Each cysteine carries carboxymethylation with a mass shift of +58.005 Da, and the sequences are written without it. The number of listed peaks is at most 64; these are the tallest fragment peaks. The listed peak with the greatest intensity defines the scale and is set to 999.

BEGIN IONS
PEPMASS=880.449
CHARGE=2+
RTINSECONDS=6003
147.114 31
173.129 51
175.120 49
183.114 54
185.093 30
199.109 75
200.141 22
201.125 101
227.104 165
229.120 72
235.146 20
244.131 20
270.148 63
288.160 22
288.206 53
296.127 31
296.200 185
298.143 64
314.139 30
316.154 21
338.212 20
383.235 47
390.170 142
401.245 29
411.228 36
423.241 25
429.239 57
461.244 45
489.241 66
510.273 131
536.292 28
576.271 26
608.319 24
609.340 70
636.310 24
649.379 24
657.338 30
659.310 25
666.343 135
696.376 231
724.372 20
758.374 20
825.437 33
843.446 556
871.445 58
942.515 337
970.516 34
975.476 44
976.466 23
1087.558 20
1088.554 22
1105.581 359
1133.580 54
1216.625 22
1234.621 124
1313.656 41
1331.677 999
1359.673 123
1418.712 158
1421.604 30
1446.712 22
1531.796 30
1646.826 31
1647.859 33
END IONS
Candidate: ISLS[Formyl]PEYVFSVSTFR
Estimated confidence: 75%
Alternatives: IS[Formyl]LSPEYVFSVSTFR (10%)
Observed mass: 1758.883 Da
Identified fragments (best match): 173.129 is a(2) | 175.120 is y(1) | 183.114 is b(2)-H2O | 199.109 is int. PE-CO | 201.125 is b(2) | 227.104 is int. PE | 229.120 is int. LS[Formyl] | 270.148 is int. VST-H2O | 288.160 is int. VST | 296.200 is b(3)-H2O | 298.143 is int. SLS[Formyl]-H2O | 316.154 is int. SLS[Formyl] | 390.170 is int. PEY | 401.245 is a(4) | 411.228 is b(4)-H2O | 423.241 is y(3) | 429.239 is b(4) | 489.241 is int. PEYV | 510.273 is y(4) | 609.340 is y(5) | 636.310 is int. PEYVF | 657.338 is y(11)-H2O++ | 666.343 is y(11)++ | 696.376 is y(6) | 825.437 is y(7)-H2O | 843.446 is y(7) | 942.515 is y(8) | 1088.554 is y(9)-NH3 | 1105.581 is y(9) | 1216.625 is y(10)-H2O | 1234.621 is y(10) | 1313.656 is y(11)-H2O | 1331.677 is y(11) | 1446.712 is y(12) | 1646.826 is y(14)

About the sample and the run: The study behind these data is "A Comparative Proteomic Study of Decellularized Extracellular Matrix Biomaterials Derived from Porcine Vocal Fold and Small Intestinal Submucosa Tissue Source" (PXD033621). Sample: Sus scrofa. The sample: material: small intestinal submucosa; treatment: decellularized (commercial). Peptides were generated by digestion with trypsin. Source instrument: Orbitrap Fusion.